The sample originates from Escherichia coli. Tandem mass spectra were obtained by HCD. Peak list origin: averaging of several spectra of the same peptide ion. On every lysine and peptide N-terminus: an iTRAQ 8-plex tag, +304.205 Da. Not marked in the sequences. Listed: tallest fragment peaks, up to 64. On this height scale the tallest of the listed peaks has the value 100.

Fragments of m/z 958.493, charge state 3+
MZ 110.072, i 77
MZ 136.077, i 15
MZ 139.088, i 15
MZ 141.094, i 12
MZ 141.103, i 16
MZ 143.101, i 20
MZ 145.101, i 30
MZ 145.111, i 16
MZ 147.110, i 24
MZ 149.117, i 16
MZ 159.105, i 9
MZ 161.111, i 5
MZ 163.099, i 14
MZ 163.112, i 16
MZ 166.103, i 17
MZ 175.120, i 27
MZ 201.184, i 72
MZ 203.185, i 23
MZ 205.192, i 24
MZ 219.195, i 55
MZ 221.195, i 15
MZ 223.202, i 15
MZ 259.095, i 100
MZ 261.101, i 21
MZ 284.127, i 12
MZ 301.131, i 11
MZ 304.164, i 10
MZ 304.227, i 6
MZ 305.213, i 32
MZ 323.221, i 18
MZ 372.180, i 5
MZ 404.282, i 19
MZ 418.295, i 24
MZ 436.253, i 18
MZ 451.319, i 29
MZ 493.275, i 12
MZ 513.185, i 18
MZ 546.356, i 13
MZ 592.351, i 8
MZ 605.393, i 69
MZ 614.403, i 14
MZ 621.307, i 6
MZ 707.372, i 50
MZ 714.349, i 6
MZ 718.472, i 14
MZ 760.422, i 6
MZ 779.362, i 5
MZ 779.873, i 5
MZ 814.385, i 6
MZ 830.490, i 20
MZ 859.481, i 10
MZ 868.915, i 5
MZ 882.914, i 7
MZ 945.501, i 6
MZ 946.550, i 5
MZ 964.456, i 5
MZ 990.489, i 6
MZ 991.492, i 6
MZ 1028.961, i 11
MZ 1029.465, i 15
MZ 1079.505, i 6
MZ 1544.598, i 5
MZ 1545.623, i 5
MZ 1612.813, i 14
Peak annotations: 451.319 (y(1) +K), 605.393 (y(3) +PG), 718.472 (y(4) +L), 436.253 (b(1) +M), 493.275 (b(2) +G), 592.351 (b(3) +V), 707.372 (b(4) +D), 990.489 (b(6) +PW), 621.307 (b(8)++ +HN), 714.349 (b(9)++ +W), 814.385 (b(11)++ +EA), 882.914 (b(12)++ +H), 964.456 (b(13)++ +Y), 1028.961 (b(14)++ +E), 110.072 (imm. H), 136.077 (imm. Y), 305.213 (whole tag), 991.492 (b(6) isotope), 1029.465 (b(14)++ isotope)
Call: MGVDPWHNWEAHYEVLPGK
P(correct): 99%
Elemental formula: C119[13C]14H193N33[15N]2O34S
Matched intensity: 33%
Protein match: DNA topoisomerase 1 (topA, P06612)
Position in protein: 71-89
Species: Escherichia coli
Residues whose order the peaks leave open: P5-W6, H7-N8, E10-A11, P17-G18